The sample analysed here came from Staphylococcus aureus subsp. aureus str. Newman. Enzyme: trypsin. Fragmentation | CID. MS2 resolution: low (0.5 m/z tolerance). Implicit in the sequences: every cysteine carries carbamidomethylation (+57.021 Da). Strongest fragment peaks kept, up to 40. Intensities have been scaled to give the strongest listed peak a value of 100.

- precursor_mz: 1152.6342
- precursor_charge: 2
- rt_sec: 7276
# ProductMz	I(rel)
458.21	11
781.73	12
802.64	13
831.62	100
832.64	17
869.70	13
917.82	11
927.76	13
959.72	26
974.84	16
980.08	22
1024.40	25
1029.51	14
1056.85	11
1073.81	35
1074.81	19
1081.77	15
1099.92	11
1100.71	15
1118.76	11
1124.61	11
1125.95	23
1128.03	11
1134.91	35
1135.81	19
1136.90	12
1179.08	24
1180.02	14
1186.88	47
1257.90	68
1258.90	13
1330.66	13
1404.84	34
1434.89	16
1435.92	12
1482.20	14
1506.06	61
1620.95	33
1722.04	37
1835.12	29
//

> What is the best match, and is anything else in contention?
GAEVILTDTFALNKPAQGLFAK - very high, 99%

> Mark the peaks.
y_8 = 831.62 | y_8 isotope = 832.64 | y_9 = 959.72 | y_18(2+) = 974.84 | y_19(2+) = 1024.40 | y_10 = 1073.81 | y_10 isotope = 1074.81 | b_11-H2O = 1100.71 | b_11 = 1118.76 | y_21(2+) = 1124.61 | y_11 = 1186.88 | y_12 = 1257.90 | y_12 isotope = 1258.90 | y_13 = 1404.84 | y_14 = 1506.06 | y_15 = 1620.95 | y_16 = 1722.04 | y_17 = 1835.12

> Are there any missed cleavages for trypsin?
None were missed.

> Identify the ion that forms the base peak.
The peak at m/z 831.62 is y_8: the last 8 residues (PAQGLFAK), charge 1+.

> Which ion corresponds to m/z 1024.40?
Peak at m/z 1024.40, assigned y_19(2+): the last 19 residues (VILTDTFALNKPAQGLFAK), charge 2+.

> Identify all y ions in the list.
y8, y9, y10, y11, y12, y13, y14, y15, y16, y17, y18, y19 and y21.